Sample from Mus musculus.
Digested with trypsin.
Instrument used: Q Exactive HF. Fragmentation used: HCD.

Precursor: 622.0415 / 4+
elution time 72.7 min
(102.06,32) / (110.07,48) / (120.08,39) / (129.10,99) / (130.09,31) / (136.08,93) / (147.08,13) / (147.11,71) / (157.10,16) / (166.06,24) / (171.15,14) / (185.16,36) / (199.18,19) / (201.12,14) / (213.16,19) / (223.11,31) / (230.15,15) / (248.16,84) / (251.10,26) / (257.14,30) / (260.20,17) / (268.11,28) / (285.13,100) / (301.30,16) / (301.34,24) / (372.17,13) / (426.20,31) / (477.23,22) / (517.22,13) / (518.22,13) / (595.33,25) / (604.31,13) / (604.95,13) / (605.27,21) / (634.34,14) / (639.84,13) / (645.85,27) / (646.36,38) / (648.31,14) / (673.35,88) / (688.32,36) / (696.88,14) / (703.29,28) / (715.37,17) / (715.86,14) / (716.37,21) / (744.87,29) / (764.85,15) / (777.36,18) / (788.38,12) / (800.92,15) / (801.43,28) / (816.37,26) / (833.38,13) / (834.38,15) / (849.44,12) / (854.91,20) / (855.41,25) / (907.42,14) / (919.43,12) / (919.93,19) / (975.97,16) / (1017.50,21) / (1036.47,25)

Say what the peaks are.
mz,ion
102.06,immonium E
110.07,immonium H
120.08,immonium F
129.10,y1-H2O
130.09,y1-NH3
136.08,immonium Y
147.11,y1
223.11,internal SY-CO
230.15,y2-H2O
248.16,y2
251.10,internal SY
257.14,a2
285.13,b2
372.17,b3
426.20,internal DPVN
477.23,y4
517.22,b4-H2O
604.95,b14 3+
648.31,b5
673.35,y6
688.32,y11 2+
744.87,y12 2+
777.36,b6
788.38,y7
816.37,b7-H2O
834.38,b7
854.91,y14 2+
855.41,y14 2+ 13C
919.43,y8
975.97,y16 2+

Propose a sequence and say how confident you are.
  FHSYLEGYIYRHMDPVNDTK [0.90]

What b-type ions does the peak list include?
b2, b3, b5, b6, b7 and b14.

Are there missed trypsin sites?
After R11; 1 in total.

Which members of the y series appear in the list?
y1, y2, y4, y6, y7, y8, y11, y12, y14 and y16.